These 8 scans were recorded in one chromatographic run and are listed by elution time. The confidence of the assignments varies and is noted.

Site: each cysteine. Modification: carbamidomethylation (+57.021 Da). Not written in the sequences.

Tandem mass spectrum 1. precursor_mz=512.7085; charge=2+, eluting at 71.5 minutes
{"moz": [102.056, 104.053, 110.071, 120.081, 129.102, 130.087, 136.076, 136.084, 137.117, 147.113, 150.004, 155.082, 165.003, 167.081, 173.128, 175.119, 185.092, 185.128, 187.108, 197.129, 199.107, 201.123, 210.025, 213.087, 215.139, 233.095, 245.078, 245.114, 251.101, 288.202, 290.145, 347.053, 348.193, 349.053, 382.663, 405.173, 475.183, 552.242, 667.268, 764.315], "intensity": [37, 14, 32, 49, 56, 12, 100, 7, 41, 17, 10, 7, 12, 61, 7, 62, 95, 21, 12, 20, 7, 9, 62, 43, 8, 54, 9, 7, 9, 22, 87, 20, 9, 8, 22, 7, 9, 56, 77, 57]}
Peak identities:
y1 +R 175.12
y2 +D 290.15
y3 +D 405.17
y4 +F 552.24
y5 +D 667.27
y6 +P 764.32
y6++ 382.66
a1 102.06
a2 233.10
int. PD-CO 185.09
int. PD 213.09
int. PDFD 475.18
Imm-M 104.05
Imm-F 120.08
Ranked matches:
- EMPDFDDR: 99%
Modified residues: none; Calculated monoisotopic mass: 1023.3968 Da; Bond coverage: 6 of 7; Neutral mass: 1023.402 Da

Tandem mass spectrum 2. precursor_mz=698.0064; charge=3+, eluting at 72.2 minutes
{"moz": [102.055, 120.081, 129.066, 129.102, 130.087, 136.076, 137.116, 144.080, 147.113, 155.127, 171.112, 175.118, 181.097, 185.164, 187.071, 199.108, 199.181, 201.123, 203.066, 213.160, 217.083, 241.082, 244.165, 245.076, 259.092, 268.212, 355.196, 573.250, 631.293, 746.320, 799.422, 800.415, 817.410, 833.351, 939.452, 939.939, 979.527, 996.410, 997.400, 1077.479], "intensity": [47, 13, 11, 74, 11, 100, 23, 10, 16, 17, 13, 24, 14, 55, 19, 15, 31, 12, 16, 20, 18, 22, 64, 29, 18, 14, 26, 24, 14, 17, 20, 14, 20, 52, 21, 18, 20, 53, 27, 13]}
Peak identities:
y1 +K 147.11
y2 +P 244.17
y5 +EEE 631.29
y6 +D 746.32
y7 +S 833.35
y8 +Y 996.41
b7 799.42
y1-H2O 129.10
y1-NH3 130.09
y3-H2O 355.20
y9-H2O 1077.48
a2 199.18
int. PT-CO 171.11
int. PT-H2O 181.10
int. EG 187.07
int. PT 199.11
int. TV 201.12
int. SD 203.07
int. DE-CO 217.08
int. EE-H2O 241.08
int. DE 245.08
int. EE 259.09
Imm-E 102.06
Imm-Y 136.08
Ranked matches:
- LLKEGEEPTVYSDEEEPK: 90%
Modified residues: none; Calculated monoisotopic mass: 2090.9896 Da; Bond coverage: 7 of 17; Neutral mass: 2090.997 Da

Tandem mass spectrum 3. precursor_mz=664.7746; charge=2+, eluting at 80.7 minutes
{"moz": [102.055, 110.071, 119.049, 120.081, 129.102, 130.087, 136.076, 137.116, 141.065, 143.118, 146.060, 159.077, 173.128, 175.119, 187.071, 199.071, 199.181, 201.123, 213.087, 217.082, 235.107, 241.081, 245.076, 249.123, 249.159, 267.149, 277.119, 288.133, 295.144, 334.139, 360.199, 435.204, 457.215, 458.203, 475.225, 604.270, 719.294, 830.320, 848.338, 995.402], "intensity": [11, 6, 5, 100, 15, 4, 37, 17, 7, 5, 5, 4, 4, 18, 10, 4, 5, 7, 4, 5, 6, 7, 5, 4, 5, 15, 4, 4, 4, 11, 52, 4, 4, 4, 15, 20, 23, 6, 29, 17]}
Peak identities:
y1 +R 175.12
y3 +GQ 360.20
y4 +N[+0.9840] 475.23
y5 +E 604.27
y6 +D 719.29
y7 +E 848.34
y8 +F 995.40
b2 +AD 187.07
b3 +F 334.14
y4-H2O 457.22
y4-NH3 458.20
y7-H2O 830.32
a2 159.08
int. ED-CO 217.08
int. ED 245.08
int. FE-CO 249.12
int. FF-CO 267.15
int. FE 277.12
int. FF 295.14
Imm-E 102.06
Imm-F 120.08
Ranked matches:
- ADFFEDEN[+0.9840]GQR: 98%
Modified residues: deamidation on N8; Calculated monoisotopic mass: 1327.5317 Da; Bond coverage: 8 of 10; Neutral mass: 1327.535 Da

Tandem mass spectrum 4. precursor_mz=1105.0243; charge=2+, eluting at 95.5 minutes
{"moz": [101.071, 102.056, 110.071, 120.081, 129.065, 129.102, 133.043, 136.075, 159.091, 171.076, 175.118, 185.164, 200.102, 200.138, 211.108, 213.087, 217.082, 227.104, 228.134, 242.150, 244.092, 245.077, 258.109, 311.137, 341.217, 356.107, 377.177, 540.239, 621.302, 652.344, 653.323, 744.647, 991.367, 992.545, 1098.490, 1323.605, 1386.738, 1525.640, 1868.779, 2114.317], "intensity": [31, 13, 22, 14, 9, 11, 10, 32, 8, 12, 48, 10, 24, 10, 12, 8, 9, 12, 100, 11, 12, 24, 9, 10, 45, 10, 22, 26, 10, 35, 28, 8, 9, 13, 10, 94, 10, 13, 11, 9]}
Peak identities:
y1 +R 175.12
y3 +SN[+0.9840] 377.18
y4 +Y 540.24
y5 +L 653.32
y11 1323.61
b3 +VLQ 341.22
a2 185.16
int. QA 200.10
int. DP 213.09
int. ES 217.08
int. PE 227.10
int. LQ 242.15
Imm-Q 101.07
Imm-E 102.06
Imm-Y 136.08
Ranked matches:
- VLQAQGSSDPEEESVLYSN[+0.9840]R: 80%
- VQLAQGSSDPEEESVLYSN[+0.9840]R: 10%
Neutral mass: 2208.034 Da

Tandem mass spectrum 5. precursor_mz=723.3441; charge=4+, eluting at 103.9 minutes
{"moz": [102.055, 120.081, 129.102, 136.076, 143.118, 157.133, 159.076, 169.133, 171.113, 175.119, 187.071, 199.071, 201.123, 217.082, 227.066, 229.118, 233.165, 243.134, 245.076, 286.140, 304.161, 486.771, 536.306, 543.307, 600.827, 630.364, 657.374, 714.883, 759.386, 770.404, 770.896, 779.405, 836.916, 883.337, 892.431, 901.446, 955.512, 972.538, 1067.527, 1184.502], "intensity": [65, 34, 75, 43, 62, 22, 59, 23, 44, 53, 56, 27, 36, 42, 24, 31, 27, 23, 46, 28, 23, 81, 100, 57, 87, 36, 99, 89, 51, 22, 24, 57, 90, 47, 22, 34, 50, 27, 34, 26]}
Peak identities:
y1 +R 175.12
y8 972.54
y8++ 486.77
y9++ +V 536.31
y10++ +E 600.83
y11++ +L 657.37
y12++ +D 714.88
y13++ +E 779.41
y14++ +D 836.92
y15++ +E 901.45
b2 +VA 171.11
b3 +D 286.14
y6-NH3 759.39
y8-NH3 955.51
y13-H2O++ 770.40
y13-NH3++ 770.90
y15-H2O++ 892.43
a2 143.12
int. AD-CO 159.08
int. AD 187.07
int. SE-H2O 199.07
int. DL-CO 201.12
int. SE 217.08
int. ED-H2O 227.07
int. DL 229.12
int. LE 243.13
int. ED 245.08
Imm-E 102.06
Imm-F 120.08
Ranked matches:
- VADAKGDSESEEDEDLEVPVPSRFNR: 90%
Modified residues: none; Calculated monoisotopic mass: 2889.3264 Da; Bond coverage: 11 of 25; Neutral mass: 2889.347 Da

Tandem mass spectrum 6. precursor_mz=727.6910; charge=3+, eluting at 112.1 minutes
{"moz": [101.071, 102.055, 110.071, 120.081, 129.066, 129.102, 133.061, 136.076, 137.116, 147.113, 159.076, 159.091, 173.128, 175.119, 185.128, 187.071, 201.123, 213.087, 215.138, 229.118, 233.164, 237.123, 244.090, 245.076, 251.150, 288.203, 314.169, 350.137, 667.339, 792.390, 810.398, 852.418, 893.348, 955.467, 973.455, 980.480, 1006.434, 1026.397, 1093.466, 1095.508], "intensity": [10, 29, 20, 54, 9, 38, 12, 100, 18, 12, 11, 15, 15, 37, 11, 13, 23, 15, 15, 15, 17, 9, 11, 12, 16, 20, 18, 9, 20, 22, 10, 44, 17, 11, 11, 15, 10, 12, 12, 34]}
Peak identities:
y1 +R 175.12
y2 +I 288.20
y5 +SYE 667.34
y7 +GQ 852.42
y8 +Q 980.48
y9 +N[+0.9840] 1095.51
b2 +LH 251.15
b7 810.40
b8 +Y 973.46
b7-H2O 792.39
int. LN[+0.9840]-CO 201.12
int. TL 215.14
int. LN[+0.9840] 229.12
int. N[+0.9840]Q 244.09
int. DE 245.08
Imm-Q 101.07
Imm-E 102.06
Imm-H 110.07
Imm-Y 136.08
Ranked matches:
- LHDETLTYLN[+0.9840]QGQSYEIR: 95%
Modified residues: deamidation on N10; Calculated monoisotopic mass: 2180.0386 Da; Bond coverage: 9 of 17; Neutral mass: 2180.051 Da

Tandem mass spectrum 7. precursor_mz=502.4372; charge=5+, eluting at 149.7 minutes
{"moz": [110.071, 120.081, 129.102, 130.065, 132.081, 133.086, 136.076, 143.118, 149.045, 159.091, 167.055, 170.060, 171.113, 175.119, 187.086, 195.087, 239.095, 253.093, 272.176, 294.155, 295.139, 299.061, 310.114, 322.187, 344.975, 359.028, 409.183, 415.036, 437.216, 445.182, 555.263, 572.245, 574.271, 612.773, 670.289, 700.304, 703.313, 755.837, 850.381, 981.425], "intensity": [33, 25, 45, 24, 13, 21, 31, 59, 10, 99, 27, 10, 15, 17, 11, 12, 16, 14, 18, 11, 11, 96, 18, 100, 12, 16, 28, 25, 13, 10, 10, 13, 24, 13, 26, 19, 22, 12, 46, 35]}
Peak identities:
y1 +R 175.12
y2 +F 322.19
y3 +D 437.22
y4 +H 574.27
y5 +E 703.31
y6 +F 850.38
y7 +M 981.43
y8++ +K 555.26
y9++ +D 612.77
y10++ +N[+0.9840] 670.29
b3 +VGH 294.16
b4 +D 409.18
b5 +Y 572.25
b6 +Q 700.30
a2 129.10
int. IG-CO 143.12
int. IG 171.11
int. GH 195.09
int. HD 253.09
int. GHD 310.11
Imm-H 110.07
Imm-F 120.08
Imm-Y 136.08
Imm-W 159.09
Ranked matches:
- VGHDYQWIGLN[+0.9840]DKMFEHDFR: 98%
Modified residues: deamidation on N11; Calculated monoisotopic mass: 2507.1328 Da; Bond coverage: 14 of 19; Neutral mass: 2507.150 Da

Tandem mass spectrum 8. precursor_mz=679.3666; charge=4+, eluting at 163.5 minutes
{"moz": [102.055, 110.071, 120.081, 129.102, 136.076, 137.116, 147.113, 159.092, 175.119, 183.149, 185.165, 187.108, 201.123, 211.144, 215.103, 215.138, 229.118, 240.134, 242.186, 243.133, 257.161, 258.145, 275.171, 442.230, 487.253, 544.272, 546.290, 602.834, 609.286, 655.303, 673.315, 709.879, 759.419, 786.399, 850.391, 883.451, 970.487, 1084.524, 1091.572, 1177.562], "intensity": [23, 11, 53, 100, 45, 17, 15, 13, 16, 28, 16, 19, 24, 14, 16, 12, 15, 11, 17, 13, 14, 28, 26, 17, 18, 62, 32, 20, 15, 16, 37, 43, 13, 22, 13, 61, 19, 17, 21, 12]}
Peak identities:
y1 +K 147.11
y2 +Q 275.17
y4 +PD 487.25
y5 +G 544.27
y6 +E 673.32
y7 +L 786.40
y8 +P 883.45
y8++ 442.23
y9 +S 970.49
y10 +N 1084.52
b2 +IK 242.19
b10 1091.57
b10++ 546.29
b11++ +I 602.83
b13++ +VD 709.88
b14++ +V 759.42
y1-H2O 129.10
y2-H2O 257.16
y2-NH3 258.15
y6-H2O 655.30
int. PL-CO 183.15
int. VD-CO 187.11
int. VT 201.12
int. PL 211.14
int. VD 215.10
int. LE-CO 215.14
int. DI 229.12
int. LE 243.13
int. PLEGPD 609.29
Imm-E 102.06
Imm-Y 136.08
Ranked matches:
- IKVTKDGYADIVDVLNSPLEGPDQK: 99%
Modified residues: none; Calculated monoisotopic mass: 2713.4174 Da; Bond coverage: 14 of 24; Neutral mass: 2713.437 Da

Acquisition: The sample material stems from Homo sapiens. Conditions of this sample: material: breast tumour tissue (FFPE) spiked with super-SILAC mix. Protease: trypsin. Frag. method: HCD.